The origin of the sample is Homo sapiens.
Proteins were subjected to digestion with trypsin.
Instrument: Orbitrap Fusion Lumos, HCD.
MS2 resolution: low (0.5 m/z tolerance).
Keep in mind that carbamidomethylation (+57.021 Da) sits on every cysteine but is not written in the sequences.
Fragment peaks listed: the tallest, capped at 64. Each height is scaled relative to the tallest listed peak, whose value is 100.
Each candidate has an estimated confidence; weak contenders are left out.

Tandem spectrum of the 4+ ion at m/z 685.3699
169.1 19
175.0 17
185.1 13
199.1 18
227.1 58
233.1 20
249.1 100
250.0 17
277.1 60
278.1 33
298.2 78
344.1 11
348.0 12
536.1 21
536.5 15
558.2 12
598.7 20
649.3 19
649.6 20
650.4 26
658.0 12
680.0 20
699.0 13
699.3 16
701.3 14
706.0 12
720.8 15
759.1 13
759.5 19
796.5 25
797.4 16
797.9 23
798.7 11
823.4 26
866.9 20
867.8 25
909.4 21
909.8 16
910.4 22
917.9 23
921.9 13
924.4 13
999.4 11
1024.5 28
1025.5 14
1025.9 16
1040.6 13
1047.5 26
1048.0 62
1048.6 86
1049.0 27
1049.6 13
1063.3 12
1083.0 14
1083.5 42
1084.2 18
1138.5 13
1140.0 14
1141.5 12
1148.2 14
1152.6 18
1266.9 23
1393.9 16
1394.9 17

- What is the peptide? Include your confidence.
    IYAPEAPYTSHDKLKDIFLFITR, probability 99%

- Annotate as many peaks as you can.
  249.1 a2 | 1048.0 y17++ | 277.1 b2 | 1083.5 y18++ | 1024.5 y8 | 823.4 y13++ | 796.5 y6 | 917.9 y15++ | 797.9 y20+++ | 536.1 y4 | 909.4 y7 | 866.9 y14++ | 649.6 y5 | 1152.6 y9 | 175.0 y1 | 1394.9 y11 13C | 797.4 y6 13C | 1393.9 y11 | 1025.5 y8 13C | 348.0 b3 | 999.4 y16++

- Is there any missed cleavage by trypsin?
  The count is 2, after K13 and K15.

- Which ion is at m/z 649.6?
  m/z 649.6 = y5; the last 5 residues (LFITR), charge 1+.

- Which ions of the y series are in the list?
  y1, y4, y5, y6, y7, y8, y9, y11, y13, y14, y15, y16, y17, y18 and y20.

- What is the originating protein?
  Sister chromatid cohesion protein PDS5 homolog A (PDS5A, Q29RF7), residues 100 to 122.